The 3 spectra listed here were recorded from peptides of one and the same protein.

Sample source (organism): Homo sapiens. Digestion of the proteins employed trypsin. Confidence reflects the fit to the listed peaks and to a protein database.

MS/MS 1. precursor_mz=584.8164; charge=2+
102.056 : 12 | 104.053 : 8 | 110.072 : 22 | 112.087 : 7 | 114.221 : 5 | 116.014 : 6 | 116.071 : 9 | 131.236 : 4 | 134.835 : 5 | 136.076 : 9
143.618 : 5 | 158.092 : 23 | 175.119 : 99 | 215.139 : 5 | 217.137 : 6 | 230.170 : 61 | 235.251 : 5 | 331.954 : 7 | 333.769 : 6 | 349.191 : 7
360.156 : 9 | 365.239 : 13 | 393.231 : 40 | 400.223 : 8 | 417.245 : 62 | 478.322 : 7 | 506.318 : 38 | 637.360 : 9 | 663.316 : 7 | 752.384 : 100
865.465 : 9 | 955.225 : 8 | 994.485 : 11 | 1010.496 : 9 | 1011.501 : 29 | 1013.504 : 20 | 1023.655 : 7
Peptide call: (tmt)-YIMDLER (high)
Marked peaks: b(4) = 752.384, y(1) = 175.119, y(3) = 417.245, whole tag = 230.170, b(1) = 393.231, b(2) = 506.318, y(1)-NH3 = 158.092, a(1) = 365.239, immonium E = 102.056, b(5) = 865.465, b(3) = 637.360, internal IMD = 360.156, immonium Y = 136.076, immonium M = 104.053, y(3)-NH3 = 400.223, immonium R-NH3 = 112.087, a(2) = 478.322, y(5) = 663.316

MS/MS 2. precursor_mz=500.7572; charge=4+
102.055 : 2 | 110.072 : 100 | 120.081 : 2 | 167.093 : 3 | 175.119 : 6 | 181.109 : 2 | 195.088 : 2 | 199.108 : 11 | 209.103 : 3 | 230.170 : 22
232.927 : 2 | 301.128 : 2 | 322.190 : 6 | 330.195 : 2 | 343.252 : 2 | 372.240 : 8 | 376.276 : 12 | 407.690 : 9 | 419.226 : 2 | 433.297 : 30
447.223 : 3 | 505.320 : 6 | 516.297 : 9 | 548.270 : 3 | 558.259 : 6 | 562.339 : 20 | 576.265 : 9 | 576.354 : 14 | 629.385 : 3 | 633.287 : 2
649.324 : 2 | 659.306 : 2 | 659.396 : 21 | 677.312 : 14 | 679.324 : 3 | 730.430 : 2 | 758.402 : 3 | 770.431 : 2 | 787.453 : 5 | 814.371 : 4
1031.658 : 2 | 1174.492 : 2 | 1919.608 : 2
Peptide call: (tmt)-GC(cam)ETHAFTAHPEGK(tmt) (very high)
Marked peaks: immonium H = 110.072, y(2) = 433.297, whole tag = 230.170, y(4) = 659.396, y(3) = 562.339, b(4) = 677.312, y(1) = 376.276, b(3) = 576.265, b(5) 2+ = 407.690, b(3)-H2O = 558.259, b(5) = 814.371, b(2) = 447.223, internal HA = 209.103, a(3) = 548.270, internal HA-CO = 181.109, a(2) = 419.226, immonium F = 120.081, b(4)-H2O = 659.306, immonium E = 102.055

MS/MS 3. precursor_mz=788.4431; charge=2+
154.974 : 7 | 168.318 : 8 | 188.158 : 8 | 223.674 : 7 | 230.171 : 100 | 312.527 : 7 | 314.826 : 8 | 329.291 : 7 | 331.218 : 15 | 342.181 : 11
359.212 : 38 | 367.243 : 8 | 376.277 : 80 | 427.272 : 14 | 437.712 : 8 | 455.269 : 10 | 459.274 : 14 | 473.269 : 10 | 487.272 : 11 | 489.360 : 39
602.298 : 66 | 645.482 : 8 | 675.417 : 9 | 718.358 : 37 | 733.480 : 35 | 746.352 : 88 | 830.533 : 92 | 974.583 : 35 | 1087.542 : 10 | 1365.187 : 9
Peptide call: (tmt)-EGADGSPPFIK(tmt) (very high)
Marked peaks: whole tag = 230.171, y(5) = 830.533, b(6) = 746.352, y(1) = 376.277, b(4) = 602.298, y(2) = 489.360, b(1) = 359.212, a(6) = 718.358, y(4) = 733.480, y(7) = 974.583, a(1) = 331.218, a(3) = 459.274, internal PPF = 342.181, b(3) = 487.272

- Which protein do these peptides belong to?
  Tyrosine-protein kinase JAK3 (JAK3, P52333).

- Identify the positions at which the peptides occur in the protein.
  YIMDLER (238-244), EGADGSPPFIK (658-668), GCETHAFTAHPEGK (1104-1117).

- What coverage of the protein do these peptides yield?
  3% (32 of 1124 residues).